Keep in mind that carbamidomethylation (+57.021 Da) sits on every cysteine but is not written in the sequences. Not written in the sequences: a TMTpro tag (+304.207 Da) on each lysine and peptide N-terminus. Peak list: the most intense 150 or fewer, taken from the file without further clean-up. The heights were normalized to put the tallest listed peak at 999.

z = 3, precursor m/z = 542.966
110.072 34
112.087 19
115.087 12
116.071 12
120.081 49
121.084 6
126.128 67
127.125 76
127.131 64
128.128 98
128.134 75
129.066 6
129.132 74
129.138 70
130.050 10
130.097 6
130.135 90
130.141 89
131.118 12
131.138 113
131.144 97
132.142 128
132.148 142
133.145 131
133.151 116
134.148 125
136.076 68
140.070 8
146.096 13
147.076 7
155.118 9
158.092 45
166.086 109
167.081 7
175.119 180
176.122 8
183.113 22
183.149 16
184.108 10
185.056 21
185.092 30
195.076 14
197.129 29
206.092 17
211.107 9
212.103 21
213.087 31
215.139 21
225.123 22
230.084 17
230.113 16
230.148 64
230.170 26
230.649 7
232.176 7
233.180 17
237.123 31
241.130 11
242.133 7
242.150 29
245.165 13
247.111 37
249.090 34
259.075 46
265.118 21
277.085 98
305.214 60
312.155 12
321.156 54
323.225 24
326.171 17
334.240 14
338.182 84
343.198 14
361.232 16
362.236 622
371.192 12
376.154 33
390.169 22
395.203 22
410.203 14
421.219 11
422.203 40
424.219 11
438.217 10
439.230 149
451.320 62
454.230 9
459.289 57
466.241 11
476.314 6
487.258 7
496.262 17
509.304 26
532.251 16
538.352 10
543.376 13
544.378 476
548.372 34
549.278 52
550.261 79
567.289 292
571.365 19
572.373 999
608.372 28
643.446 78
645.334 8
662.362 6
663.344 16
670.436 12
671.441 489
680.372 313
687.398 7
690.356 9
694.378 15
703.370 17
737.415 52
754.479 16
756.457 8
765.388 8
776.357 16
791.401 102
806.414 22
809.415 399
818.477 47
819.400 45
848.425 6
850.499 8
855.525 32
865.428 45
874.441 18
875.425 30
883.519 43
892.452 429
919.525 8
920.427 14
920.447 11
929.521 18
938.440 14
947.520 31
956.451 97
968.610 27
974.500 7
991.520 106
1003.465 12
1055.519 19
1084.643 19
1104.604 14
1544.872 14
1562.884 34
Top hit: GPIVM(ox)ELQTYR - very high, 99%
PTMs: oxidation on M5
Calculated monoisotopic mass: 1625.8772 Da
Matched intensity: 77%
Cleavages seen: 10 of 10
Taxon: Python bivittatus
Precursor neutral mass: 1625.876 Da
Order taken from the database: none
Ions assigned: 112.087 imm. R-NH3; 126.128 reporter; 127.125 reporter; 127.131 reporter; 128.128 reporter; 128.134 reporter; 129.132 reporter; 129.138 reporter; 130.135 reporter; 130.141 reporter; 131.138 reporter; 131.144 reporter; 132.142 reporter; 132.148 reporter; 133.145 reporter; 133.151 reporter; 134.148 reporter; 136.076 imm. Y; 158.092 y1-NH3; 175.119 y1; 176.122 y1 M+1; 212.103 int(QT-H2O); 230.113 int(QT); 237.123 int(TY-CO); 242.150 int(LQ); 247.111 int(VM(ox)); 249.090 int(M(ox)E-CO); 259.075 int(M(ox)E-H2O); 265.118 int(TY); 277.085 int(M(ox)E); 305.214 cleaved tag; 321.156 y2-NH3; 334.240 a1; 338.182 y2; 343.198 int(LQT); 362.236 b1; 371.192 int(ELQ); 376.154 int(VM(ox)E); 390.169 int(M(ox)EL); 421.219 y3-H2O; 422.203 y3-NH3; 439.230 y3; 459.289 b2; 549.278 y4-H2O; 550.261 y4-NH3; 567.289 y4; 572.373 b3; 643.446 a4; 662.362 y5-H2O; 663.344 y5-NH3; 671.441 b4; 680.372 y5; 754.479 b5-CH4SO; 791.401 y6-H2O; 809.415 y6; 818.477 b5; 883.519 b6-CH4SO; 892.452 y7-CH4SO; 919.525 a6; 938.440 y7-H2O; 947.520 b6; 956.451 y7; 991.520 y8-CH4SO; 1055.519 y8; 1104.604 y9-CH4SO

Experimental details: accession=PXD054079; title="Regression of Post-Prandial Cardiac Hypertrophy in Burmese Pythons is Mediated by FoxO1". The material is from Python bivittatus. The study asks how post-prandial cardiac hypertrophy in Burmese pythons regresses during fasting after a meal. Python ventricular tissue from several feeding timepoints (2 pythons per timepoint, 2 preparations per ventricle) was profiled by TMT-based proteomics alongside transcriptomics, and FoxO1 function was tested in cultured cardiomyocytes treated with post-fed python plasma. Experimental condition: material: heart ventricle tissue; mixed: pooled feeding timepoints (TMT multiplex). Proteolytic enzyme: trypsin. Mass spectrometer: Q Exactive HF-X. Note that fragments of known charge are reported as if singly charged.